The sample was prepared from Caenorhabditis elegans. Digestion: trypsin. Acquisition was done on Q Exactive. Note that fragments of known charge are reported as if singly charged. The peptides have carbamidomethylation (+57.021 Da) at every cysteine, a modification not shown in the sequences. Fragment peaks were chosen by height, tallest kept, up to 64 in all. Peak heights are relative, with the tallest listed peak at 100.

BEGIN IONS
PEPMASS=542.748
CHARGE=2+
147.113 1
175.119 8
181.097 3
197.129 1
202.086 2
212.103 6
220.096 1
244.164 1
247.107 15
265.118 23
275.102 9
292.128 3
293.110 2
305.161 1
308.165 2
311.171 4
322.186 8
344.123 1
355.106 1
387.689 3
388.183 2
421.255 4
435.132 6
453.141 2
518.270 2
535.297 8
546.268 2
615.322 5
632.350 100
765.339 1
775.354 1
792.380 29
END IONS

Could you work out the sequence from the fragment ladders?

Since the precursor at m/z 542.748 has charge 2+, its neutral mass is 1083.481 Da.

y ladder as read from the C-terminus, with water plus a proton (19.018) as the base:
y1 175.119: +156.101 = R
y2 322.186: +147.067 = F
y3 421.255: +99.069 = V
y4 535.297: +114.042 = N
y5 632.350: +97.053 = P
y6 792.380: +160.030 = C(+57.02)
From the last y ion to the intact peptide (MH+): 292.11 = a gap that could be E + Y

b series (read from the N-terminus; start 1.007, a proton):
b2 293.110: +292.103 = a gap that could be E + Y
b3 453.141: +160.031 = C(+57.02)

From these steps alone: <gap 292.103>CPNVFR.

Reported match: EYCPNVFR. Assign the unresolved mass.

292.103: EY, 292.106 by calculation
Whole peptide: calculated 1083.481 Da, measured 1083.481.

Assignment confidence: near certain
Interpreted peaks:
175.119 → y1
322.186 → y2
421.255 → y3
535.297 → y4
632.350 → y5
792.380 → y6
293.110 → b2
453.141 → b3
305.161 → y2-NH3
518.270 → y4-NH3
615.322 → y5-NH3
308.165 → y5-NH3^2
775.354 → y6-NH3
388.183 → y6-NH3^2
275.102 → b2-H2O
435.132 → b3-H2O
265.118 → a2
212.103 → int PN
311.171 → int PNV